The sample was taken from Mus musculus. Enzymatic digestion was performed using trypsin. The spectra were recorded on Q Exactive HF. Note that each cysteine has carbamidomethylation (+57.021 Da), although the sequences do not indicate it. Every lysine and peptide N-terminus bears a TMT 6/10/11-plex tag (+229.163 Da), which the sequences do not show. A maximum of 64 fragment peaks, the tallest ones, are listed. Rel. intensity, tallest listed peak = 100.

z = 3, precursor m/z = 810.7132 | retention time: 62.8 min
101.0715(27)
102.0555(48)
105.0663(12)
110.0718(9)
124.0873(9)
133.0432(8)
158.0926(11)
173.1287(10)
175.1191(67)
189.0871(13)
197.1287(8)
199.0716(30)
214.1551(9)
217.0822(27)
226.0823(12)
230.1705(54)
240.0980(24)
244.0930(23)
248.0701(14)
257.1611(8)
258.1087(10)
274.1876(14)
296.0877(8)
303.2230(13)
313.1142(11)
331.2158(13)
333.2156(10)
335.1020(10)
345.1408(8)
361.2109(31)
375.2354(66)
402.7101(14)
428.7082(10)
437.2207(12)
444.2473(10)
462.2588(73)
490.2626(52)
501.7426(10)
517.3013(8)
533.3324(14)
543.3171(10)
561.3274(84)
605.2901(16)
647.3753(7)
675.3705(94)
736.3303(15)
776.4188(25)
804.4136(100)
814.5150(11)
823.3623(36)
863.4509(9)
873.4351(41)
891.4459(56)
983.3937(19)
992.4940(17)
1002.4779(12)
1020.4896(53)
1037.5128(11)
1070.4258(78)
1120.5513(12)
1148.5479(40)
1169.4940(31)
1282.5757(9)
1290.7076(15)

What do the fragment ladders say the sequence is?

For the precursor at m/z 810.7132 in charge state 3+, the neutral mass is 2429.118 Da.

Take water plus a proton (19.018) as the start and read the y series from the C-terminus:
y1 175.1191: +156.1013 = R
y2 274.1876: +99.0685 = V
y3 375.2354: +101.0478 = T
y4 490.2626: +115.0272 = D
y5 605.2901: +115.0275 = D
y6 736.3303: +131.0402 = M
y7 823.3623: +87.0320 = S
y8 983.3937: +160.0314 = C(+57.02)
y9 1070.4258: +87.0321 = S
y10 1169.4940: +99.0682 = V
y11 1282.5757: +113.0817 = L/I
Spacing between the final y ion and MH+: 1147.55 = a stretch that the mass alone does not identify

We read the b series from the N-terminus, starting from a proton (1.007):
b1 361.2109: +360.2036 = M with the terminal +229.16
b2 462.2588: +101.0479 = T
b3 561.3274: +99.0686 = V
b4 675.3705: +114.0431 = N
b5 804.4136: +129.0431 = E
b6 891.4459: +87.0323 = S
b7 1020.4896: +129.0437 = E
b8 1148.5479: +128.0583 = Q

MTVNESEQLVSCSMDDTVR is the matched peptide, and its calculated mass is 2429.108 Da. The masses do not tell L from I, so that choice is not read from the ladders.

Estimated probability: 0.99
Ion assignments:
b5 804.4136
b4 675.3705
b3 561.3274
y9 1070.4258
b2 462.2588
y1 175.1191
y3 375.2354
b6 891.4459
whole tag 230.1705
b7 1020.4896
y4 490.2626
imm(E) 102.0555
b6-H2O 873.4351
b8 1148.5479
y7 823.3623
y10 1169.4940
b1 361.2109
internal-ES-H2O 199.0716
imm(Q) 101.0715
internal-ES 217.0822
a5 776.4188
internal-EQ-H2O 240.0980
internal-NE 244.0930
y8 983.3937
a7 992.4940
y5 605.2901
y6 736.3303
y2 274.1876
a3 533.3324
internal-SC 248.0701
internal-ES-CO 189.0871
internal-NE-H2O 226.0823
a8 1120.5513
b7-H2O 1002.4779
y1-NH3 158.0926
a1 333.2156
internal-EQ 258.1087
b3-H2O 543.3171
b2-H2O 444.2473
internal-SCS 335.1020
y11 1282.5757
a6 863.4509
imm(C(cam)) 133.0432
internal-SEQ 345.1408
y2-NH3 257.1611
a4 647.3753